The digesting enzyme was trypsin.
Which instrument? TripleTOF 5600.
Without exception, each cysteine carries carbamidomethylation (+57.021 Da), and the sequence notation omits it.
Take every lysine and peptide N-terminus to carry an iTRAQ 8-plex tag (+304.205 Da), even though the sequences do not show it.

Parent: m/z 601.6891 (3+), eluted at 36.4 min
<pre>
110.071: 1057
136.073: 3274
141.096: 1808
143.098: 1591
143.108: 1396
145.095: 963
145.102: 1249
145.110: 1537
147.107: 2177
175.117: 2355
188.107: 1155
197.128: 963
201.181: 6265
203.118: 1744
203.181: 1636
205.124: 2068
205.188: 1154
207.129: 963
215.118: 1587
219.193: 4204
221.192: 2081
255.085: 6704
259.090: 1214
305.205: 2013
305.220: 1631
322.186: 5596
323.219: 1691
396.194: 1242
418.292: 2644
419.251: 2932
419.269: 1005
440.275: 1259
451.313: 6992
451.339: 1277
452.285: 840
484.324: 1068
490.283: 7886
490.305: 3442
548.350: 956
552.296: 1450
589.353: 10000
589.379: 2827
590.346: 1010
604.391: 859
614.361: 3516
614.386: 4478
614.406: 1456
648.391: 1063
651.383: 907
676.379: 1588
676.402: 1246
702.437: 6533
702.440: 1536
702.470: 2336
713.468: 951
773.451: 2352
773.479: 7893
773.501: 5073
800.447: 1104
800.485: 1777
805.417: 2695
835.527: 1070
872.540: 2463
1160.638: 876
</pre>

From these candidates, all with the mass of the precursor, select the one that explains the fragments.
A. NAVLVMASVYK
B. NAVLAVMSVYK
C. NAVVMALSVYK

NAVLAVMSVYK, choice B. Ion types: b and y; matched: 6 for A, 8 for B and 5 for C.

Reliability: confident
Peak annotations:
Y immonium	136.073
b1+	419.251
y1+	451.313
b2+	490.283
b3+	589.353
y2+	614.386
y9-H2O++	648.391
b4+	702.440
b5+	773.479
y4+	800.485
b6+	872.540